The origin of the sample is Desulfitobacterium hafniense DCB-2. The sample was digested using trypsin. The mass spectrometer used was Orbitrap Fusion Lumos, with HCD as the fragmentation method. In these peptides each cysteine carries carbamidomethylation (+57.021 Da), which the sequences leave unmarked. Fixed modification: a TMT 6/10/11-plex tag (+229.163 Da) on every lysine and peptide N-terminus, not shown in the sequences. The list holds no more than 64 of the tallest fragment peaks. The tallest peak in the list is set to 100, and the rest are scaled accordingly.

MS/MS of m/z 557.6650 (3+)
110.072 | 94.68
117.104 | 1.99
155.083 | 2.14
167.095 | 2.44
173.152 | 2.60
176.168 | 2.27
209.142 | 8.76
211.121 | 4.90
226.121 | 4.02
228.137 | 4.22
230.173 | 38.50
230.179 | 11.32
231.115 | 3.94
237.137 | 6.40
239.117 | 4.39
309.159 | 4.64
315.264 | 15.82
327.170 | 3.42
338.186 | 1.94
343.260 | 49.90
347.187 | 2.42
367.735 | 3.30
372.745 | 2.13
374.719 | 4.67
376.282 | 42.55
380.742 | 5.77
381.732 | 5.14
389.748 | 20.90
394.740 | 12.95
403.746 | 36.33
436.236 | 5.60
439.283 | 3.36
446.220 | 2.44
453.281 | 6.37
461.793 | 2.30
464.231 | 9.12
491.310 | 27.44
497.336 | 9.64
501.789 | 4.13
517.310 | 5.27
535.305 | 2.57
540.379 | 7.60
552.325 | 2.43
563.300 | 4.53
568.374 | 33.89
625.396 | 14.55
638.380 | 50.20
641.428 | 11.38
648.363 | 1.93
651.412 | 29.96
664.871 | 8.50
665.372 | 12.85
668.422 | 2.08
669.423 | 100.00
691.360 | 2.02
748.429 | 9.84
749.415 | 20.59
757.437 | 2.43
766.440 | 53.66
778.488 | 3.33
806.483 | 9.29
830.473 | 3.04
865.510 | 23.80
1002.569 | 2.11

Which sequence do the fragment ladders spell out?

The neutral mass of the precursor (m/z 557.6650, 3+) is 1669.973 Da.

y ions: C-terminus first, starting mass water plus a proton (19.018):
y1 376.282: +357.264 = K(+229.16)
y2 491.310: +115.028 = D
y3 638.380: +147.070 = F
y4 766.440: +128.060 = Q
y5 865.510: +99.070 = V
y6 1002.569: +137.059 = H
Beyond the last y ion, up to the whole peptide (MH+): 668.41 = residues not identified by this step

b series | from N-terminus | start H+ (1.007):
b1 343.260: +342.253 = L/I with the terminal +229.16
b3 497.336: +154.076 = a gap consistent with G + P
b4 568.374: +71.038 = A
b5 669.423: +101.049 = T
b6 806.483: +137.060 = H

The steps fix L<gap 154.076>ATHVQFDK, where a mass stands for residues that they leave open. Mass does not tell L from I, so L stands for either.

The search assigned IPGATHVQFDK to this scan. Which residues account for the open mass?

Gap 154.076 -> PG (154.074)
Whole peptide: calculated 1669.956 Da, measured 1669.973.

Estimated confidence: very high
Explained peaks:
376.282 y1
491.310 y2
638.380 y3
766.440 y4
865.510 y5
1002.569 y6
501.789 y6++
664.871 y10++
343.260 b1
497.336 b3
568.374 b4
669.423 b5
806.483 b6
403.746 b6++
453.281 b7++
517.310 b8++
648.363 b10++
748.429 y4-H2O
749.415 y4-NH3
374.719 y4-H2O++
651.412 b5-H2O
394.740 b6-H2O++
315.264 a1
540.379 a4
641.428 a5
778.488 a6
155.083 int. PG
209.142 int. HV-CO
211.121 int. TH-CO
226.121 int. PGA
228.137 int. VQ
237.137 int. HV
239.117 int. TH
327.170 int. PGAT
338.186 int. THV
464.231 int. PGATH
563.300 int. PGATHV
110.072 immonium H
230.173 tag ion
665.372 y10++ M+1